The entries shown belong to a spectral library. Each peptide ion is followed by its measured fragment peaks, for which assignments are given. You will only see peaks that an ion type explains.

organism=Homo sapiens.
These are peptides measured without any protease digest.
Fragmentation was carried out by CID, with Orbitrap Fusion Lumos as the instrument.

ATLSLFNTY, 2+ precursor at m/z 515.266
• 544.240 — 1000 [y4];
• 633.361 — 809 [b6];
• 397.171 — 747 [y3];
• 486.292 — 688 [b5];
• 468.280 — 309 [b5-H2O];
• 839.428 — 158 [y7-H2O];
• 182.081 — 131 [y1];
• 379.161 — 125 [y3-H2O];
• 726.346 — 122 [y6-H2O];
• 848.452 — 122 [b8];
• 615.350 — 109 [b6-H2O];
• 526.228 — 105 [y4-H2O];
• 657.329 — 102 [y5];
• 283.129 — 77 [y2];
• 744.356 — 67 [y6];
• 373.207 — 44 [b4];
• 216.098 — 44 [internal NT];
• 747.407 — 39 [b7];
• 268.165 — 39 [b3-H2O]
Est. probability: 0.99